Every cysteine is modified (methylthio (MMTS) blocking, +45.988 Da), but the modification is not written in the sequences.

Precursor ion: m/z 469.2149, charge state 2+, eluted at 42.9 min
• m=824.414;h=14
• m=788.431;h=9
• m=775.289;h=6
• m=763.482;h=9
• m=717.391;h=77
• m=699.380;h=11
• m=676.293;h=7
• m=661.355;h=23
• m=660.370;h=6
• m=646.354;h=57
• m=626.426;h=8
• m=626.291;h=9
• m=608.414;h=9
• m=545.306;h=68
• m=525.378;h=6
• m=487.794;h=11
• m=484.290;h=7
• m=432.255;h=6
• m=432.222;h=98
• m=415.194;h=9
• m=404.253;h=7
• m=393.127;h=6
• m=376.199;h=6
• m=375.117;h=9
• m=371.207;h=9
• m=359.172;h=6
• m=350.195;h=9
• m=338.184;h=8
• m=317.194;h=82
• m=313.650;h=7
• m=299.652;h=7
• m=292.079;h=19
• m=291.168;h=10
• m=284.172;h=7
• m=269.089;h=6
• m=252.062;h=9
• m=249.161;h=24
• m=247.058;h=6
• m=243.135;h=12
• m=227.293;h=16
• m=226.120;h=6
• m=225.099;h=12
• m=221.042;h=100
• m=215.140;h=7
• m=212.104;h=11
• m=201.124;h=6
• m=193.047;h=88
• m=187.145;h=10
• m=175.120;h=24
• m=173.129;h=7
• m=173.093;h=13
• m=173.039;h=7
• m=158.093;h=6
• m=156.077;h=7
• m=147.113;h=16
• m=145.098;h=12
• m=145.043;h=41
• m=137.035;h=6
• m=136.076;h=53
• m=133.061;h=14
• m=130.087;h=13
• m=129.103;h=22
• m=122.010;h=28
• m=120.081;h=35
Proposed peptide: CAATLN[Deamidated]AAR
Match confidence: firm, 99%
PTMs: deamidation on N6 | Formula: C36H64N12O13S2 | Precursor error: -0.5 ppm | Explained intensity: 59% | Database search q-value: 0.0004 | Order not fixed by the main ion series: none
Matched peaks: a1 at 122.01, int(AT-CO) at 145.10, y1-NH3 at 158.09, int(AT) at 173.09, y1 at 175.12, int(TL-CO) at 187.15, a2 at 193.05, int(TL) at 215.14, b2 at 221.04, b3 at 292.08, y3 at 317.19, y7-H2O 2+ at 350.20, b4-H2O at 375.12, b4 at 393.13, y4-NH3 at 415.19, y4 at 432.22, y5 at 545.31, y6 at 646.35, y7-H2O at 699.38, y7 at 717.39, y8 at 788.43

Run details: Source species: Arabidopsis thaliana. The study tests whether the nine ATG8 isoforms of Arabidopsis thaliana have specialised functions, using a nonuple atg8 mutant complemented with single isoforms. Proximity labelling proteomics (TurboID fused to ATG8A or ATG8H, with TurboID alone as control) in seedlings under nitrogen starvation or control medium identifies isoform-specific interactors. Conditions of this sample: strain: Col-0; material: seedlings, 7-day-old; extract: streptavidin pull-down of biotinylated proteins, on-bead trypsin digest. Proteolysis: trypsin. Spectra were recorded on Orbitrap Exploris 480 using HCD fragmentation.